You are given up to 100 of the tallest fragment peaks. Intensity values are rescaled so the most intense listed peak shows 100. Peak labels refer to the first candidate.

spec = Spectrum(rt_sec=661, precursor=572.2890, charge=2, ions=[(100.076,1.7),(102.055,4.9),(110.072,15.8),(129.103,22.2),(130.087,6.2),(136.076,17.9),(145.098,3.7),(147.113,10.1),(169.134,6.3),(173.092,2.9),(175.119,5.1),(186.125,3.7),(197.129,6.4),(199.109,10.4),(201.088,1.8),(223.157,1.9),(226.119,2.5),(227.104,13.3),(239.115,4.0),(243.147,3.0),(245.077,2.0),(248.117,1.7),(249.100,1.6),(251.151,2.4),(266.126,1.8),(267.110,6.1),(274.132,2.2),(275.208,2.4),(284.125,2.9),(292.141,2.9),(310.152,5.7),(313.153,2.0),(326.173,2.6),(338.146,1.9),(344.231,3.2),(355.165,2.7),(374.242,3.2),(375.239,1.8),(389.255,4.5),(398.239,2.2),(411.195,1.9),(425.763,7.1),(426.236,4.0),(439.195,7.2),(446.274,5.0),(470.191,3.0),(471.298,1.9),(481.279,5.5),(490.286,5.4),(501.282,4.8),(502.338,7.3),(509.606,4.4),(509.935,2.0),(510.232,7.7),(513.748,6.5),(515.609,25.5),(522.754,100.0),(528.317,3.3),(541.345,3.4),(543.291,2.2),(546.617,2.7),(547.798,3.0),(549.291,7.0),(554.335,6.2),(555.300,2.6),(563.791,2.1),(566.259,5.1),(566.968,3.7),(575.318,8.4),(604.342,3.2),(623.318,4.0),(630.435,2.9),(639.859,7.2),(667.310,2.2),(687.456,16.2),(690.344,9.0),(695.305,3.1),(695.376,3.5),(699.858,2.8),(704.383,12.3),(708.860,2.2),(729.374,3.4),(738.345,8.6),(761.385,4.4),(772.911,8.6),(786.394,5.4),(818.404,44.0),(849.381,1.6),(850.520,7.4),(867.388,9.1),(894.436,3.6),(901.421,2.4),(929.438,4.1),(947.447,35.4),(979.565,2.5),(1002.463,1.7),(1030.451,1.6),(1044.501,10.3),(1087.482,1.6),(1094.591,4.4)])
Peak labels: y1+ +R = 175.119; y3+ +TV = 375.239; y4+ +A = 446.274; y5+ +E = 575.318; y6+ +D = 690.344; y7+ +A = 761.385; y8+ +G = 818.404; y9+ +E = 947.447; y10+ +P = 1044.501; y10++ = 522.754; b2+ +VP = 197.129; b3+ +E = 326.173; y9-H2O+ = 929.438; y10-H2O++ = 513.748; a2+ = 169.134; PEG internal = 284.125; PEGA internal = 355.165; PEGAD internal = 470.191; Imm-E = 102.055
Peptide: VPEGADEATVR
Probability correct: 99%
Formula: C47H78N14O19 | Calculated monoisotopic mass: 1142.5568 Da | Precursor mass error: +5.8 ppm | Cleavages seen: 9 of 10 | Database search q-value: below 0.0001 | Protein: Periplasmic chaperone PpiD (DVU_1065, Q72D64)
Apparently also in the isolation window: ATHEALDEYGKINKK (3+, m/z 572.97): y1+ = 147.113; b2+ = 173.092; y2+ = 275.208; b3+ = 310.152; y3+ = 389.255; b4+ = 439.195; y4+ = 502.338; b5+ = 510.232; b6+ = 623.318; y5+ = 630.435; y6+ = 687.456; b7+ = 738.345; y7+ = 850.520; b8+ = 867.388; y8+ = 979.565; b9+ = 1030.451; b10+ = 1087.482; y9+ = 1094.591

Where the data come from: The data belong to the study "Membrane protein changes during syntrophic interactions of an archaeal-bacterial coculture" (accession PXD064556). The study covers Nitratidesulfovibrio vulgaris str. Hildenborough and Methanococcus maripaludis S2. Conditions of this sample: material: whole cells; medium: CCMA medium, anaerobic, 37 °C; time: stationary phase. Protease used: trypsin. Instrument used: Orbitrap Exploris 480. Fragmentation used: HCD.